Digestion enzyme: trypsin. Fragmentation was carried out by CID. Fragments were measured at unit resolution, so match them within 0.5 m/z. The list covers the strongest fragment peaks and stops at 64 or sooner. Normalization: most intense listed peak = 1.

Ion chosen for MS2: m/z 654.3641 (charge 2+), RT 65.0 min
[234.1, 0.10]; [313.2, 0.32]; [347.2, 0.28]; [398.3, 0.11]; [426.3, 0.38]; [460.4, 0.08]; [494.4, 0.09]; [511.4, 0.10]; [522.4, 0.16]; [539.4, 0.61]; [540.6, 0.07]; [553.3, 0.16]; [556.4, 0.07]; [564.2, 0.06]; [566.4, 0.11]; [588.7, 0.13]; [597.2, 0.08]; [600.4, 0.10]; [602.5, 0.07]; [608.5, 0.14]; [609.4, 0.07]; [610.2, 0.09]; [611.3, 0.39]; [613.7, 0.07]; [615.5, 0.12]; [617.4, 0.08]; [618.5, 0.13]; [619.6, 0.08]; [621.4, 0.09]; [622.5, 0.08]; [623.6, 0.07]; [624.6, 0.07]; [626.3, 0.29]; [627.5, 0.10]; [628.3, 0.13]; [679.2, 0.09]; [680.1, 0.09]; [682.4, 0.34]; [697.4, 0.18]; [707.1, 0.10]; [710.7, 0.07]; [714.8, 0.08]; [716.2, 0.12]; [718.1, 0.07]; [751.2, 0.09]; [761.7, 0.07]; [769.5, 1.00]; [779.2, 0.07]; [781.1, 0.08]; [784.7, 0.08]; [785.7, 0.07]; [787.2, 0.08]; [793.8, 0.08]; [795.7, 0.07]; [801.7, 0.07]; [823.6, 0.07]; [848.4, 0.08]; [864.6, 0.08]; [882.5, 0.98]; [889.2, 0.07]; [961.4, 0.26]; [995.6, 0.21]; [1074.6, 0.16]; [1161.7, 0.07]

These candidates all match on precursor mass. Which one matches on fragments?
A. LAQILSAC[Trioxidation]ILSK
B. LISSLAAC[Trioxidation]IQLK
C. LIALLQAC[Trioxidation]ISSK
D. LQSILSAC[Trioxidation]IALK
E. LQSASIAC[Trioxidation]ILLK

Choice A (LAQILSAC[Trioxidation]ILSK). A count of matched b and y ions gives 17 for A, 1 for B, 4 for C, 2 for D and 2 for E.

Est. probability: 0.90
Peak identities: y2+ (234.1); b3+ (313.2); y3+ (347.2); a4+ (398.3); b4+ (426.3); y4+ (460.4); a5+ (511.4); b5-NH3+ (522.4); b5+ (539.4); b5+ M+1 (540.6); b6-H2O+ (608.5); y5+ (611.3); b6+ (626.3); b6+ M+1 (627.5); y6+ (682.4); b7+ (697.4); y7+ (769.5); b8+ (848.4); y8+ (882.5); b9+ (961.4); y9+ (995.6); b10+ (1074.6); b11+ (1161.7)